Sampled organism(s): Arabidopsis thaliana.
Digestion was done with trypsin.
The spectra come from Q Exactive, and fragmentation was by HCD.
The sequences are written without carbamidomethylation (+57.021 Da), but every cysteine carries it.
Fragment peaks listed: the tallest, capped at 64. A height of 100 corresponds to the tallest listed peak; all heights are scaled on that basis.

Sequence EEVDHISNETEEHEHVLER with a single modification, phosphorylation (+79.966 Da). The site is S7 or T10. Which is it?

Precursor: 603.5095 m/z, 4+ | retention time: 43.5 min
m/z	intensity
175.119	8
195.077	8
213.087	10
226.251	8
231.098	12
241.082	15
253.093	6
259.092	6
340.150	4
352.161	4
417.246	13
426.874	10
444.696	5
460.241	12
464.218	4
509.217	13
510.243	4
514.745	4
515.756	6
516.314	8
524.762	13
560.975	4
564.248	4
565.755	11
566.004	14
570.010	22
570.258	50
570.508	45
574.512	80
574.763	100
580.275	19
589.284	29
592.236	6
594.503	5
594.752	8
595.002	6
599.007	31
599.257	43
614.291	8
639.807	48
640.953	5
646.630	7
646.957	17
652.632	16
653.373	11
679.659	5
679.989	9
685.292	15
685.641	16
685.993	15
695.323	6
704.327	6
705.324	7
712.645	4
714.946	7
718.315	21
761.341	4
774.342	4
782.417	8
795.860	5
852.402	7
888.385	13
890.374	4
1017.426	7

The site is S7, and the peptide is written EEVDHIS[Phospho]NETEEHEHVLER. Looking at y10(3+) at 426.874, y10(2+) at 639.807 and y11(2+) at 704.327, the match is with S7, not with T10.

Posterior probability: 99%
What each peak is: 639.807 [y10(2+)] | 599.257 [parent-NH3(4+)] | 599.007 [parent-H2O(4+)] | 589.284 [y9(2+)] | 718.315 [y17(3+)] | 580.275 [y9-H2O(2+)] | 685.292 [y16(3+)] | 241.082 [b2-H2O] | 417.246 [y3] | 524.762 [y8(2+)] | 460.241 [y7(2+)] | 231.098 [a2] | 653.373 [y5] | 426.874 [y10(3+)] | 175.119 [y1] | 782.417 [y6] | 516.314 [y4] | 852.402 [y14-H3PO4(2+)] | 705.324 [b6-H2O] | 259.092 [b2] | 704.327 [y11(2+)] | 253.093 [internal-DH] | 592.236 [b5-H2O] | 515.756 [y8-H2O(2+)] | 695.323 [y11-H2O(2+)] | 795.860 [y13-H3PO4(2+)] | 340.150 [b3-H2O] | 352.161 [internal-VDH]